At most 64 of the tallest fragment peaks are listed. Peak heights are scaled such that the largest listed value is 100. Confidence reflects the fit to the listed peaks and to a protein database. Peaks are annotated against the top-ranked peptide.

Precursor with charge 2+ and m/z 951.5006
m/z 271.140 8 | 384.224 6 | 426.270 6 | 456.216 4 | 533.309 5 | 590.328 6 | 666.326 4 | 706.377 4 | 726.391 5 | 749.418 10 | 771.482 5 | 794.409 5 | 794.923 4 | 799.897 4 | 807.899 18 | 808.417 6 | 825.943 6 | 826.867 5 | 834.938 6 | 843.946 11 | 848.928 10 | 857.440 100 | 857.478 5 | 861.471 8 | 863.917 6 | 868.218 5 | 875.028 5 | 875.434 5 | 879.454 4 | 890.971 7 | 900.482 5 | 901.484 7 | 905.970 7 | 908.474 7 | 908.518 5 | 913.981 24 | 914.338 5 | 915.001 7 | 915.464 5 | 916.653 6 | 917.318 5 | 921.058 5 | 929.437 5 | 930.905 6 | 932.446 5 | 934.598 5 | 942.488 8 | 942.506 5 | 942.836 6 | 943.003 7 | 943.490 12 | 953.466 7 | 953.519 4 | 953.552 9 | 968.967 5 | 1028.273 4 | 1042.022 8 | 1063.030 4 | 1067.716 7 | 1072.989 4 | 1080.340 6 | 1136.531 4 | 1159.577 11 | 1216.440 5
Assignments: 533.309 (b5), 590.328 (b6), 875.434 (b11), 932.446 (b12), 1159.577 (b15), 807.899 (b21²⁺), 857.440 (b22²⁺), 913.981 (b23²⁺), 384.224 (y4-H2O), 726.391 (y9-NH3), 953.519 (y12-NH3), 825.943 (y22-NH3²⁺), 848.928 (b22-NH3²⁺), 942.488 (p-H2O²⁺), 271.140 (int GNV)
Top hit: SFLKGGGGGGGGGGLGGGLGNVLG, strong
PTMs: none
Molecular formula: C81H132N26O27
Calculated mass: 1900.9755 Da
Mass error: +5.8 ppm
Matched intensity: 43%
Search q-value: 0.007
From protein: Calpain small subunit 1 (Capns1, O88456)
Protein's organism: Mus musculus
Precursor neutral mass: 1900.987 Da
Order not shown by the fragments: S1-G5, G13-L15, G16-N21

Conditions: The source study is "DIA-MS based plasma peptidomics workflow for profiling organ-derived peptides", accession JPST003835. This sample is of Mus musculus origin. Note that the peptides were measured with no protease digestion. Mass spectrometer used: timsTOF HT.